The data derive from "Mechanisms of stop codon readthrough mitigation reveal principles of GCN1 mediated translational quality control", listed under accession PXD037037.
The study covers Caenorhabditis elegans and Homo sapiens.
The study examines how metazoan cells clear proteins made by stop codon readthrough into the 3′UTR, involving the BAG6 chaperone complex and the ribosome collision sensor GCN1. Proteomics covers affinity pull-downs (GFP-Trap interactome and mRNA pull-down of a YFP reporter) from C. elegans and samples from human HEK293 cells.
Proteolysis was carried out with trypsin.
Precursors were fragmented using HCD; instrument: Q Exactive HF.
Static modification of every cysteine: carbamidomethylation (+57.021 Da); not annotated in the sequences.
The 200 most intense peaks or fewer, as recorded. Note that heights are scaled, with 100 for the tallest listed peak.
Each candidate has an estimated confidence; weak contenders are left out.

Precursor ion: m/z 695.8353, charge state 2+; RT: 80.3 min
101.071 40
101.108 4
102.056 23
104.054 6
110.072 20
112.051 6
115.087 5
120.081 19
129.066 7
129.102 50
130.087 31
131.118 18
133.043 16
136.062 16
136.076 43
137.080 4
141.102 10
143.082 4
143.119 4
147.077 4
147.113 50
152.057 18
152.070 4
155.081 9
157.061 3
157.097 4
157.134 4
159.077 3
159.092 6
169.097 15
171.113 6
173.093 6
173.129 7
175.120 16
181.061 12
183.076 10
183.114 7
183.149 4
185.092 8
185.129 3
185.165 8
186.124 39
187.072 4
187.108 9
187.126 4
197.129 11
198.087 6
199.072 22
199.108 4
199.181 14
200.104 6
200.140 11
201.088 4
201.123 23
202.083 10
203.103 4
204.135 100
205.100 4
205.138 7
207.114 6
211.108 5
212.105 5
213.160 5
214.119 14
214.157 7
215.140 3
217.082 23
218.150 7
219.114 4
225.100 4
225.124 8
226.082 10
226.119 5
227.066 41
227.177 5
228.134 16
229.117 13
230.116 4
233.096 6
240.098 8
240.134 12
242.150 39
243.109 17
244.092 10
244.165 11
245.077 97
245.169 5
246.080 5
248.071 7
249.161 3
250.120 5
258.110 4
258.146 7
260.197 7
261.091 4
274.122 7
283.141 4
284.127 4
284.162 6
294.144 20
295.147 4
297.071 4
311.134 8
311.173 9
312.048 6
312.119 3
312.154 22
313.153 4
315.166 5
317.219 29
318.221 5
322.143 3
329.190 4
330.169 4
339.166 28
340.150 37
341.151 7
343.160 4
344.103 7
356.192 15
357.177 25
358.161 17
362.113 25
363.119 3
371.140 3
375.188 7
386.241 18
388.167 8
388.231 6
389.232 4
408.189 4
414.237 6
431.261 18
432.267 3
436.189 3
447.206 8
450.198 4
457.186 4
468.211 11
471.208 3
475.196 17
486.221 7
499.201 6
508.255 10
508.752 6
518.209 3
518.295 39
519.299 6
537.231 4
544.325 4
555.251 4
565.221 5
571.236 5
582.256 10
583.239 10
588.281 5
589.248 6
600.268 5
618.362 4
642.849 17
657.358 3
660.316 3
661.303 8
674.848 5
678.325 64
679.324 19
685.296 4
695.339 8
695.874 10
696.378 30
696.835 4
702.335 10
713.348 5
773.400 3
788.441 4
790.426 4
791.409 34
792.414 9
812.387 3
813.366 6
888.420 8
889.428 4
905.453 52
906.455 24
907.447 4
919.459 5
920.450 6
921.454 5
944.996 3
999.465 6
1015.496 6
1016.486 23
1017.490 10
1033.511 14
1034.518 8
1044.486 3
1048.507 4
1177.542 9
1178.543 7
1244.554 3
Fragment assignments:
147.113 → y_1 +K
204.135 → y_2 +G
317.219 → y_3 +I
431.261 → y_4 +N
518.295 → y_5 +S
678.325 → y_6 +C
791.409 → y_7 +L
905.453 → y_8 +N
1033.511 → y_9 +Q
245.077 → b_2 +ED
358.161 → b_3 +L
486.221 → b_4 +Q
600.268 → b_5 +N
713.348 → b_6 +L
1244.554 → b_11
129.102 → y_1-18
130.087 → y_1-17
186.124 → y_2-18
187.108 → y_2-17
414.237 → y_4-17
660.316 → y_6-18
661.303 → y_6-17
773.400 → y_7-18
888.420 → y_8-17
1015.496 → y_9-18
1016.486 → y_9-17
508.255 → y_9-18^2+
227.066 → b_2-18
340.150 → b_3-18
468.211 → b_4-18
582.256 → b_5-18
583.239 → b_5-17
102.056 → a_1
217.082 → a_2
330.169 → a_3
143.119 → int(IG-28)
171.113 → int(IG)
200.140 → int(NL-28)
201.123 → int(DL-28)
202.083 → int(SN)
214.157 → int(LQ-28)
228.134 → int(NL)
229.117 → int(DL)
242.150 → int(LQ)
243.109 → int(QN)
248.071 → int(CS)
274.122 → int(LC)
315.166 → int(SNI)
344.103 → int(CSN-18)
356.192 → int(LQN)
357.177 → int(DLQ)
362.113 → int(CSN)
388.167 → int(NLC)
475.196 → int(NLCS)
101.071 → imm(Q)
101.108 → imm(K)
133.043 → imm(C(cam))
187.126 → y_2-18 isotope
205.138 → y_2 isotope
246.080 → b_2 isotope
318.221 → y_3 isotope
341.151 → b_3-18 isotope
363.119 → int(CSN) isotope
432.267 → y_4 isotope
508.752 → y_9-18^2+ isotope
519.299 → y_5 isotope
679.324 → y_6 isotope
792.414 → y_7 isotope
889.428 → y_8-17 isotope
906.455 → y_8 isotope
1017.490 → y_9-17 isotope
1034.518 → y_9 isotope
Interpretation: EDLQNLCSNIGK
Probability correct: 0.99
Bond coverage: 10 of 11 | Source protein: RRM domain-containing protein (rbm-28, O62325) | Position in protein: 109-120 | Species: Caenorhabditis elegans | Order taken from the database: E1-D2